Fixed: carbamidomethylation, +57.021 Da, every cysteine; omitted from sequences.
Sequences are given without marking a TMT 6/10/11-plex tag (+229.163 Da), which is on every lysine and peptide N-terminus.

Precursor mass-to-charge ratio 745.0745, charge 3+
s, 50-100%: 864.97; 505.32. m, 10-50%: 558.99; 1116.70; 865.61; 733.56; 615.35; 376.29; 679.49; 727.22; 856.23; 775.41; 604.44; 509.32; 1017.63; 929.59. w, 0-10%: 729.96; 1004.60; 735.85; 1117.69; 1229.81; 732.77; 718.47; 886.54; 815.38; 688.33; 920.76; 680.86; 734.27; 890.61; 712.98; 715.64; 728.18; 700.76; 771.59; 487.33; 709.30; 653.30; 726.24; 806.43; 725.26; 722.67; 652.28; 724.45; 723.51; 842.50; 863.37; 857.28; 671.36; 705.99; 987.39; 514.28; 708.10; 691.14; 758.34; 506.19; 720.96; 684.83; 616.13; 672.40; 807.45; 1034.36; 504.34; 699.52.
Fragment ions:
* 376.29 = y1 +K
* 505.32 = y2 +E
* 604.44 = y3 +V
* 718.47 = y4 +N
* 775.41 = y5 +G
* 890.61 = y6 +D
* 1004.60 = y7 +N
* 771.59 = b5
* 886.54 = b6 +D
* 1017.63 = b7 +M
* 509.32 = b7(2+)
* 1116.70 = b8 +V
* 558.99 = b8(2+)
* 1229.81 = b9 +L
* 615.35 = b9(2+)
* 729.96 = b11(2+) +ND
* 864.97 = b14(2+) +GNV
* 929.59 = b15(2+) +E
* 487.33 = y2-18
* 856.23 = b14-18(2+)
* 506.19 = y2 isotope
Top hit: LSEIVDMVLNDGNVEK - secure
Modified residues: only the fixed ones
Chemical formula: C91[13C]8H167N21[15N]2O32S
Matched intensity: 61%
Bond coverage: 11 of 15
Source protein: Sulfotransferase 1B1 (Sult1b1, P52847)
Position in protein: 54-69
Species: Rattus norvegicus

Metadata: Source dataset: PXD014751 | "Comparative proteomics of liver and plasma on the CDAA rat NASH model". Species sampled: Rattus norvegicus. Recorded for this sample: strain: Han Wistar (RjHan:WI); time: 12 weeks on diet; diet: CDAA and CSAA animals mixed in one TMT plex. Peptides were generated by digestion with trypsin. The instrument was Orbitrap Fusion Lumos, and the fragmentation method was CID. Fragment masses are of low resolution, good to about 0.5 m/z.